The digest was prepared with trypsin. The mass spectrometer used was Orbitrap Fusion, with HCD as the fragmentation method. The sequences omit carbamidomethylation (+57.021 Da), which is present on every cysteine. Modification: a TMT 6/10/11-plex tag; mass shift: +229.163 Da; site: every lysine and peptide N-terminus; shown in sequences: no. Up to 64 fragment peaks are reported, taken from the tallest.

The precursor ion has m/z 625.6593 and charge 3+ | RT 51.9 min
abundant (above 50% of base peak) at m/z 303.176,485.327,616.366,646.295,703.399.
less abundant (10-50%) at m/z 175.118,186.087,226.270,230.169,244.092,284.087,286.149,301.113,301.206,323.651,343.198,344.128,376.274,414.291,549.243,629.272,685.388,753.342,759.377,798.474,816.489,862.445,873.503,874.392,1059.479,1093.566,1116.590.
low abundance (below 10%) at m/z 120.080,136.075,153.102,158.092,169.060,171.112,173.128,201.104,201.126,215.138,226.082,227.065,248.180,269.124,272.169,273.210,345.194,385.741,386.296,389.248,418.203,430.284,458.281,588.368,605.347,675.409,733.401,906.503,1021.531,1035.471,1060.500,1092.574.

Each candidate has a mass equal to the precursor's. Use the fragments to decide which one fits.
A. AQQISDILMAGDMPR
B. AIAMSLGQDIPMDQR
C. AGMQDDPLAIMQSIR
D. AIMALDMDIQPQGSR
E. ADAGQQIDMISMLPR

Answer: B
In terms of matched b and y ions, the counts are 5 for A, 16 for B, 3 for C, 4 for D and 3 for E.

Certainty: 0.99
Ion assignments: 175.118 = y1, 303.176 = y2, 418.203 = y3, 549.243 = y4, 646.295 = y5, 323.651 = y5++, 759.377 = y6, 1059.479 = y9, 301.206 = b1, 414.291 = b2, 485.327 = b3, 616.366 = b4, 703.399 = b5, 816.489 = b6, 873.503 = b7, 1116.590 = b9, 158.092 = y1-NH3, 286.149 = y2-NH3, 629.272 = y5-NH3, 685.388 = b5-H2O, 798.474 = b6-H2O, 273.210 = a1, 386.296 = a2, 588.368 = a4, 171.112 = internal LG, 186.087 = internal GQ, 244.092 = internal QD, 301.113 = internal GQD, 344.128 = internal PMD, 230.169 = whole tag